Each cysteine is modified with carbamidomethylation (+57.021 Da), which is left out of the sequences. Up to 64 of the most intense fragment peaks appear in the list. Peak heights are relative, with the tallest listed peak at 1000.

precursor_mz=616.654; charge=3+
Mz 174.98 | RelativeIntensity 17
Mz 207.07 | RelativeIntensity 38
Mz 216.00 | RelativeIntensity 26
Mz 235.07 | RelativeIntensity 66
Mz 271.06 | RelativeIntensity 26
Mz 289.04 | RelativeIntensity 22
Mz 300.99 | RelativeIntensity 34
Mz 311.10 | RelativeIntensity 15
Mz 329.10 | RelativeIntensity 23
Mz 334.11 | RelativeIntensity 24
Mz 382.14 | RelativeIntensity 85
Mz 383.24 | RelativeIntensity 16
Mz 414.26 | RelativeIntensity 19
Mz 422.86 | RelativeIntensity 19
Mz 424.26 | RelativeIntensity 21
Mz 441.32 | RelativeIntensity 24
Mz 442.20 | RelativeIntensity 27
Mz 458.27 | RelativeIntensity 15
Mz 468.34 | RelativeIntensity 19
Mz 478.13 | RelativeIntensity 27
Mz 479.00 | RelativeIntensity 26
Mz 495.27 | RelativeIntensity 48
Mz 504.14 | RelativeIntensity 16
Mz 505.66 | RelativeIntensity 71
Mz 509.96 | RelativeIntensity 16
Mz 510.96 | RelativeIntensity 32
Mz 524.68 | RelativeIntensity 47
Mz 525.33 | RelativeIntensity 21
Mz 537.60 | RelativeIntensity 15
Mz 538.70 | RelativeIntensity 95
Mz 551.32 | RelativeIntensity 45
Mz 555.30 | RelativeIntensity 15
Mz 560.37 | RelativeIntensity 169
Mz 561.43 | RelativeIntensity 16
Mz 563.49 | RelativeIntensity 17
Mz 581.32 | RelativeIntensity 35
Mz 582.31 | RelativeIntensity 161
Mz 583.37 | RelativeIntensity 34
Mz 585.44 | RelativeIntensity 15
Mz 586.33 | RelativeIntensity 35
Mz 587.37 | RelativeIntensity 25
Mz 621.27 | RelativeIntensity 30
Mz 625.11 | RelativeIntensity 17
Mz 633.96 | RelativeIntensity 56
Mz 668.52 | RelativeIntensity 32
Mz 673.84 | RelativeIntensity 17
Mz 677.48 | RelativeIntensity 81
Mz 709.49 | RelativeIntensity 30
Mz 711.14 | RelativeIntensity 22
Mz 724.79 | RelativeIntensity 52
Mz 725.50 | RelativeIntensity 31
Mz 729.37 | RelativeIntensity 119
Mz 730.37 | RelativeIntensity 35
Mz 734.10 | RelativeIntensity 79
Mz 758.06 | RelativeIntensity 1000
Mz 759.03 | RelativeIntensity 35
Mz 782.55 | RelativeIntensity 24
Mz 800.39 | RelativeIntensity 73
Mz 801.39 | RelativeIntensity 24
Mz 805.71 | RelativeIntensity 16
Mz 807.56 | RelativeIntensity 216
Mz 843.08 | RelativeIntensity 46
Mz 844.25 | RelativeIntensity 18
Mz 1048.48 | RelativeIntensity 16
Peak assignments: no assignments
Proposed peptide: unknown
Observed mass: 1846.940 Da

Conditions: Organisms in this study: Mus musculus and Rattus norvegicus. For digestion, trypsin was used. Fragmentation was done with CID. Fragments were measured at unit resolution, so match them within 0.5 m/z.